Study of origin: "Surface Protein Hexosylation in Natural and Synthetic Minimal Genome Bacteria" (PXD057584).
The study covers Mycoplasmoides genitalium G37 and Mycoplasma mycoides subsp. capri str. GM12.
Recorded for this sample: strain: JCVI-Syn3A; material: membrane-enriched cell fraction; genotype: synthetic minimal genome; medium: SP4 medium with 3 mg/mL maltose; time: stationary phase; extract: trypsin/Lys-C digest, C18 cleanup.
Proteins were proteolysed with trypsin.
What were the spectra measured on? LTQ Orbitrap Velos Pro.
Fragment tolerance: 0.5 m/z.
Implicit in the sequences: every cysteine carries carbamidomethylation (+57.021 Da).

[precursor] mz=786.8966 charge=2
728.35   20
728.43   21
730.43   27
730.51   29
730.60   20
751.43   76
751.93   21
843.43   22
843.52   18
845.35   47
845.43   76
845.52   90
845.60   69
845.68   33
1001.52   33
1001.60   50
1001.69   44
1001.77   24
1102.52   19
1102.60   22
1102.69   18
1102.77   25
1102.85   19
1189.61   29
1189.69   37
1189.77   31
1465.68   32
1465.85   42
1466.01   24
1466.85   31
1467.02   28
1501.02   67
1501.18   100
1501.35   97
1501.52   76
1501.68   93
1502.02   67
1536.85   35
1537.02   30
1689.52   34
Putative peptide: APSGASTGVN(deam)EALELR - good
PTMs: deamidation on N10 | Molecular formula: C65H109N19O26 | Calculated monoisotopic mass: 1571.7791 Da | Error: -0.3 ppm | Intensity explained: 26% | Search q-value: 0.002 | Protein: Enolase (eno, Q6MTZ2) | Precursor neutral mass: 1571.779 Da | Residues whose order the peaks leave open: P2-A5, G8-V9, E11-R16
Fragment assignments: 730.51 (y6); 845.52 (y7); 1001.60 (y9); 1102.77 (y10); 1189.69 (y11); 1501.68 (y15); 751.43 (y15²⁺); 728.43 (b9); 843.43 (b10)